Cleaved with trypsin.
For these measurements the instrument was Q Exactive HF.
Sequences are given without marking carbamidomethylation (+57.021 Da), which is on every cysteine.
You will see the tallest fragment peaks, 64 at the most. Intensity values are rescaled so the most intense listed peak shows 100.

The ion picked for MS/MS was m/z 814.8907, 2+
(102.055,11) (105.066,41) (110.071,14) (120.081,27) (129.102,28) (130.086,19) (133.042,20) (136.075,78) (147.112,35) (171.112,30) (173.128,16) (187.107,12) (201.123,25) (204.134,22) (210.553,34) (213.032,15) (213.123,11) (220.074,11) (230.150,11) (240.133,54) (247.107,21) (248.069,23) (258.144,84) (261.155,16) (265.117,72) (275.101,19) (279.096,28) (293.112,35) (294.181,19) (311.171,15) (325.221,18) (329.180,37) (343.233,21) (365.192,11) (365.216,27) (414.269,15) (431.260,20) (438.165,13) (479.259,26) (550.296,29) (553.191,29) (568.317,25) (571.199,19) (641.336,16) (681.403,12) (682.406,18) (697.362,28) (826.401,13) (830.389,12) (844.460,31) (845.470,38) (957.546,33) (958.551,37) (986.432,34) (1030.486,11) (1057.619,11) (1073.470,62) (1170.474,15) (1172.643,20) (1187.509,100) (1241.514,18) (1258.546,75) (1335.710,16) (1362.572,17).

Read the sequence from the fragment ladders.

Taking the precursor at m/z 814.8907 with its charge of 2+, we get a neutral mass of 1627.767 Da.

The y ions, taken from the C-terminus, build up from water plus a proton (19.018):
y1 147.112: +128.094 = K
y2 294.181: +147.069 = F
y3 365.216: +71.035 = A
y4 479.259: +114.043 = N
y5 550.296: +71.037 = A
y6 697.362: +147.066 = F
y7 826.401: +129.039 = E
y8 986.432: +160.031 = C(+57.02)
y9 1073.470: +87.038 = S
y10 1187.509: +114.039 = N
y11 1258.546: +71.037 = A
The last y ion falls 370.23 short of MH+, which corresponds to a gap that this step does not resolve

b series from the N-terminal end, starting value H+ (1.007):
b2 171.112: +170.105 = tentatively A + V, or G + L/I, order unknown
b3 258.144: +87.032 = S

Given the precursor mass, the b ion at 258.144 and the y ion at 1258.546 break bonds that are 113.09 apart: L/I

These singly charged ions give only part of the sequence: [gap 170.105]SLANSCEFANAFK. L = Leu or Ile.

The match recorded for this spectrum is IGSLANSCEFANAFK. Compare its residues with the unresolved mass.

- IG: calculated 170.106, observed 170.105
Calculated mass 1627.766 Da; observed 1627.767 Da.

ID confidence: confident, 99%
Peak annotations: 1187.509 y10, 258.144 b3, 1258.546 y11, 1073.470 y9, 240.133 b3-H2O, 329.180 GSLA internal, 147.112 y1, 986.432 y8, 171.112 b2, 550.296 y5, 697.362 y6, 129.102 y1-H2O, 120.081 Imm-F, 365.216 y3, 479.259 y4, 201.123 SL internal, 248.069 SC internal, 133.042 Imm-C(cam), 294.181 y2, 130.086 y1-NH3, 1241.514 y11-NH3, 173.128 SL-CO internal, 1170.474 y10-NH3, 826.401 y7, 220.074 SC-CO internal, 102.055 Imm-E, 230.150 a3